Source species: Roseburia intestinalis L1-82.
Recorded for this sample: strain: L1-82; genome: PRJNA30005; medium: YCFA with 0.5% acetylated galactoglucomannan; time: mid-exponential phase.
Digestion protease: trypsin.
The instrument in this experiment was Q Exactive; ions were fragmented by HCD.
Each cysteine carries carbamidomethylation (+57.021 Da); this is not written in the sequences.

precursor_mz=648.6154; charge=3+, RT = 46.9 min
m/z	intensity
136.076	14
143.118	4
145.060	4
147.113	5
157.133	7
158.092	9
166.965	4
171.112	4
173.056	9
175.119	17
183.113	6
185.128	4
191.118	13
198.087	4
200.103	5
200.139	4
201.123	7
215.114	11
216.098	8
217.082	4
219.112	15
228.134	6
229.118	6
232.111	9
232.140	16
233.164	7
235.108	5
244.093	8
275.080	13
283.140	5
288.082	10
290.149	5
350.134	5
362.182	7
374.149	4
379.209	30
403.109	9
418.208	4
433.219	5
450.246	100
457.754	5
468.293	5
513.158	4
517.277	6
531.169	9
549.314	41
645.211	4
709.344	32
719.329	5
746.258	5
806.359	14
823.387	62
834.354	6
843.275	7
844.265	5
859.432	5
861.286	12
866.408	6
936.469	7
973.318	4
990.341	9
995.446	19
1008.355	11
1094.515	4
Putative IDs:
1) DGDDQNTDFINCVAFGR | 99%
Monoisotopic mass: 1942.8116 Da; Error: +6.6 ppm; Cleavages seen: 15 of 16; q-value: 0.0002; Order not fixed by the main ion series: D1-G2
Peaks accounted for:
136.076	14	none
143.118	4	VA-CO internal
145.060	4	a2
147.113	5	none
157.133	7	none
158.092	9	y1-NH3
166.965	4	none
171.112	4	VA internal
173.056	9	b2
175.119	17	y1
183.113	6	none
185.128	4	none
191.118	13	AF-CO internal
198.087	4	NT-H2O internal
200.103	5	none
200.139	4	IN-CO internal
201.123	7	none
215.114	11	y2-NH3
216.098	8	NT internal
217.082	4	TD internal
219.112	15	AF internal
228.134	6	IN internal
229.118	6	none
232.111	9	none
232.140	16	y2
233.164	7	none
235.108	5	none
244.093	8	DQ internal
275.080	13	NC internal
283.140	5	none
288.082	10	b3
290.149	5	none
350.134	5	none
362.182	7	y3-NH3
374.149	4	NCV internal
379.209	30	y3
403.109	9	b4
418.208	4	none
433.219	5	y4-NH3
450.246	100	y4
457.754	5	none
468.293	5	none
513.158	4	b5-H2O
517.277	6	none
531.169	9	b5
549.314	41	y5
645.211	4	b6
709.344	32	y6
719.329	5	none
746.258	5	b7
806.359	14	y7-NH3
823.387	62	y7
834.354	6	none
843.275	7	b8-H2O
844.265	5	b8-NH3
859.432	5	none
861.286	12	b8
866.408	6	none
936.469	7	y8
973.318	4	none
990.341	9	b9-H2O
995.446	19	none
1008.355	11	b9
1094.515	4	none